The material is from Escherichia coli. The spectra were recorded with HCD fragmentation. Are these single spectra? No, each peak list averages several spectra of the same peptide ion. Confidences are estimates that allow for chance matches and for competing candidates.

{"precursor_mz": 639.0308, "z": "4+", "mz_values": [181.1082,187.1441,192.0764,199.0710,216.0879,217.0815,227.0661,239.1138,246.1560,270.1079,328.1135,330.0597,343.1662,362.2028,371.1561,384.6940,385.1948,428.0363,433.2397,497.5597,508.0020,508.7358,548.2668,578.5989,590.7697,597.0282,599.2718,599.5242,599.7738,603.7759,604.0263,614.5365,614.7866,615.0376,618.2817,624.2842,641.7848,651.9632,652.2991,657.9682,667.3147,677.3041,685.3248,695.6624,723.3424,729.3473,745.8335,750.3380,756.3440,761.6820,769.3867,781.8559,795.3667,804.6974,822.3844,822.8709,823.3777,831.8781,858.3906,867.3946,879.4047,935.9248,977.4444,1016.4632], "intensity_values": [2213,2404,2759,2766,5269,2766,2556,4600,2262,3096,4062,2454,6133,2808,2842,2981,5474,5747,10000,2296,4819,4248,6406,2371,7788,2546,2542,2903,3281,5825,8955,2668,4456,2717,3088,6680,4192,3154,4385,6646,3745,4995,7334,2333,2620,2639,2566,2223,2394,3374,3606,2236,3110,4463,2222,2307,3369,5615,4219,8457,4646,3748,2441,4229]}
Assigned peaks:
- 433.2397: y5
- 867.3946: y17^2+
- 685.3248: y7
- 624.2842: y18^3+
- 657.9682: y19^3+
- 548.2668: y6
- 343.1662: y7^2+
- 831.8781: y16^2+
- 677.3041: y13^2+
- 879.4047: y9
- 239.1138: int(TH)
- 614.7866: precursor-H3PO4^4+ M+1
- 508.7358: y10^2+
- 1016.4632: y10
- 858.3906: y17-H2O^2+
- 641.7848: y12^2+
- 935.9248: y18^2+
- 667.3147: y7-H2O
- 823.3777: y16-H2O^2+ M+1
- 270.1079: b3-H3PO4
- 371.1561: b4-H3PO4
- 362.2028: y4
- 199.0710: int(DT-H2O)
- 217.0815: int(DT)
- 615.0376: precursor-H3PO4^4+ M+2
- 614.5365: precursor-H3PO4^4+
- 729.3473: y21^3+
- 745.8335: y14^2+
- 977.4444: y19-H2O^2+
- 578.5989: y17^3+
- 695.6624: y20^3+
- 822.8709: y16-H2O^2+
- 497.5597: y14^3+
- 822.3844: y8
Leading candidate: AT(+79.97)DTLTHATAHAHEHGHHDAGGTK
Assignment confidence: low, 45%
Close rivals: ATDT(+79.97)LTHATAHAHEHGHHDAGGTK, very low, 35%; ATDTLT(+79.97)HATAHAHEHGHHDAGGTK, very low, 10%; ATDTLTHAT(+79.97)AHAHEHGHHDAGGTK, very low, 5%